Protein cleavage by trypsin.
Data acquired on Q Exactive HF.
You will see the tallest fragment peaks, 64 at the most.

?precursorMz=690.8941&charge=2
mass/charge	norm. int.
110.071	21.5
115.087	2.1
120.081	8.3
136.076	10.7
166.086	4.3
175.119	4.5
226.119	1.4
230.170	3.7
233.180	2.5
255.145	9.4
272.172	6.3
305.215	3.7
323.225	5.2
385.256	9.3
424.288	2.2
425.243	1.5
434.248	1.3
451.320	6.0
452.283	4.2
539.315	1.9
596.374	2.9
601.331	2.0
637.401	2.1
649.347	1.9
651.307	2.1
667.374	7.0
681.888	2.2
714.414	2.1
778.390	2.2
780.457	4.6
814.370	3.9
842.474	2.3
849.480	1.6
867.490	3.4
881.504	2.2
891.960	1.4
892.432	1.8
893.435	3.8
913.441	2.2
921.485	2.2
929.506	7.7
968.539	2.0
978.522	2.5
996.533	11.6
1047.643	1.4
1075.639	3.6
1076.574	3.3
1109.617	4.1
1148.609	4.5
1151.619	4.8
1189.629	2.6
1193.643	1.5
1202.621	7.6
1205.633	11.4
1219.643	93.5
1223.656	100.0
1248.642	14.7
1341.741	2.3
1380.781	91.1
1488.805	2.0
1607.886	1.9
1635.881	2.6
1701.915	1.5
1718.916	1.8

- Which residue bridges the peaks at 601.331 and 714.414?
  The distance between the peaks is 113.083, which fits the residue mass of leucine or isoleucine (L/I), 113.084.

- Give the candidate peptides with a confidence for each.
  [+304.2071]-FSQLSELPR
Assignment confidence: 99%

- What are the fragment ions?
  120.081: immonium F | 175.119: y(1) | 255.145: y(2)-NH3 | 272.172: y(2) | 305.215: tag ion | 385.256: y(3) | 424.288: a(1) | 452.283: b(1) | 539.315: b(2) | 601.331: y(5) | 667.374: b(3) | 681.888: parent-H2O++ | 714.414: y(6) | 780.457: b(4) | 842.474: y(7) | 849.480: b(5)-H2O | 867.490: b(5) | 929.506: y(8) | 968.539: a(6) | 978.522: b(6)-H2O | 996.533: b(6) | 1109.617: b(7) | 1380.781: parent

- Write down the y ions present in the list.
  y1, y2, y3, y5, y6, y7 and y8.

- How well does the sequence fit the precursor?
  We calculate m/z 690.8940, so the error is +0.2 ppm.

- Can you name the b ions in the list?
  b1, b2, b3, b4, b5, b6 and b7.

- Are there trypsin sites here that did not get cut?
  No, none.